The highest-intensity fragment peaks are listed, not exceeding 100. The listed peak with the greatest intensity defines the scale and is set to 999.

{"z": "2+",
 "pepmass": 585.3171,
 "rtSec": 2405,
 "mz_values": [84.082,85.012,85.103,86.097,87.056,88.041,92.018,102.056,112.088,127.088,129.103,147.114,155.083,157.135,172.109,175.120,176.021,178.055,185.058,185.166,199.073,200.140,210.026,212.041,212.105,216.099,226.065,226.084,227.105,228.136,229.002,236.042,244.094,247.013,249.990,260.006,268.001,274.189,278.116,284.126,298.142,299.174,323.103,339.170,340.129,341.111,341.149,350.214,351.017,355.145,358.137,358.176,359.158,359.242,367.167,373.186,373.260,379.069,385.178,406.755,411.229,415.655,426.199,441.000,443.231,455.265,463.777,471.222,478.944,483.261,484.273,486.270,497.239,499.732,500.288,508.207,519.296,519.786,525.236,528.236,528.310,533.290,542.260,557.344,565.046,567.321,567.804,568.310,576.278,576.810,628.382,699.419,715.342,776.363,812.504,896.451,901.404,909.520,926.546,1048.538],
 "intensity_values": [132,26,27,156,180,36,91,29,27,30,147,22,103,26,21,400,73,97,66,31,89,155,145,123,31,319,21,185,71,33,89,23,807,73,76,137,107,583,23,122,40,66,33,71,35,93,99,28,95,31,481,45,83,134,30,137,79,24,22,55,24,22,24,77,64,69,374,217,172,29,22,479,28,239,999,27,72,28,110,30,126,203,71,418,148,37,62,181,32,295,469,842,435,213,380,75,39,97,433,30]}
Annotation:
500.288	y4
699.419	y6
244.094	b2
274.189	y2
358.137	b3
628.382	y5
926.546	y8
175.120	y1
812.504	y7
463.777	y8++
216.099	a2
576.810	p-NH3++
471.222	b4
226.084	b2-H2O
87.056	a1
86.097	immonium L/I
200.140	AK internal
84.082	immonium K-NH3
525.236	b5-NH3
909.520	y8-NH3
341.111	b3-NH3
896.451	b8
519.296	y9-H2O++
227.105	PE internal
542.260	b5
455.265	y8-NH3++
299.174	NLA internal
406.755	y7++
340.129	b3-H2O
228.136	NL internal
102.056	immonium E
483.261	y4-NH3
519.786	y9-NH3++
350.214	y6++
112.088	immonium R-NH3
Ranking:
1) NENLAKPEVR	99%
Formula: C49H84N16O17
Intensity explained: 59%
Backbone bonds with an ion: 7 of 9
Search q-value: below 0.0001
Neutral mass: 1168.620 Da
Residues whose order the peaks leave open: N1-E2, P7-E8

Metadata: Proteolytic enzyme: trypsin. Mass spectrometer used: Q Exactive.